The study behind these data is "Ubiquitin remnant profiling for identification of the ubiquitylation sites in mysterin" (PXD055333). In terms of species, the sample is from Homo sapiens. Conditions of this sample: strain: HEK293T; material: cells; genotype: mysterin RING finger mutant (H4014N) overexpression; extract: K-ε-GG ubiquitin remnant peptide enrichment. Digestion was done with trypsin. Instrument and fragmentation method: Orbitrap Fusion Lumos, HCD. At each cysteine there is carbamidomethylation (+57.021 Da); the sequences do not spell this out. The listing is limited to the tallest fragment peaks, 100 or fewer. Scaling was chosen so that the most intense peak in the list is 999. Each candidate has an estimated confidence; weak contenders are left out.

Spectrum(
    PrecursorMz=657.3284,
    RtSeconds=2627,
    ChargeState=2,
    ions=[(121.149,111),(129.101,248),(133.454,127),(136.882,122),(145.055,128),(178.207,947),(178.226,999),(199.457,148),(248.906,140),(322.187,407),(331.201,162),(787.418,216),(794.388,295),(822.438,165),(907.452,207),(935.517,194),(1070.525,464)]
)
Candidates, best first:
* DKYIK[+114.0429]DDFR 99%
Modifications: a diglycine remnant of ubiquitin on K5; Calculated monoisotopic mass: 1312.6412 Da; Precursor error: +0.8 ppm; Intensity explained: 27%; Cleavages seen: 4 of 8; Neutral mass: 1312.642 Da
Assignments:
- y2, 322.187
- y5, 794.388
- y6, 907.452
- y7, 1070.525